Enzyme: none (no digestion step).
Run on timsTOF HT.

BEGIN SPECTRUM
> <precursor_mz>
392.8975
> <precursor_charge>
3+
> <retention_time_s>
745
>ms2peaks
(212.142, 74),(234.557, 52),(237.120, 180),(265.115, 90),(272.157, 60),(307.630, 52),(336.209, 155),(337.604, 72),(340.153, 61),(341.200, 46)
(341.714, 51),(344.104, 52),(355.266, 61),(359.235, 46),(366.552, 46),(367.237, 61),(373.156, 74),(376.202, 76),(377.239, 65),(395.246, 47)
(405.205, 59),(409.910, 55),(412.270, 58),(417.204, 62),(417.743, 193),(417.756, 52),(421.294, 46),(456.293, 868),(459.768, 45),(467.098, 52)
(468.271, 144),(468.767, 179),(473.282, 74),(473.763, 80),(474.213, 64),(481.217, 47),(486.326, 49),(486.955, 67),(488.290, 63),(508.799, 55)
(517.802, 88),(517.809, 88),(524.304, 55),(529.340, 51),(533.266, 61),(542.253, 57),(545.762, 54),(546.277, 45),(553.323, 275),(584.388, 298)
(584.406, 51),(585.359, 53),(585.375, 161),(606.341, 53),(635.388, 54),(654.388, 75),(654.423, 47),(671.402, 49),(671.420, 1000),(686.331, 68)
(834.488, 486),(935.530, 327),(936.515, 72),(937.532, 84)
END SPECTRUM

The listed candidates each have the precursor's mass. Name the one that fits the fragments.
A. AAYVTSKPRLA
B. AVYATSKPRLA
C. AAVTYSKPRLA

C (AAVTYSKPRLA).

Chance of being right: 0.99
Matched peaks:
359.24 y3
456.29 y4
584.39 y5
671.42 y6
336.21 y6^2
834.49 y7
417.74 y7^2
935.53 y8
468.27 y8^2
517.80 y9^2
553.32 y10^2
654.39 y6-NH3
508.80 y9-H2O^2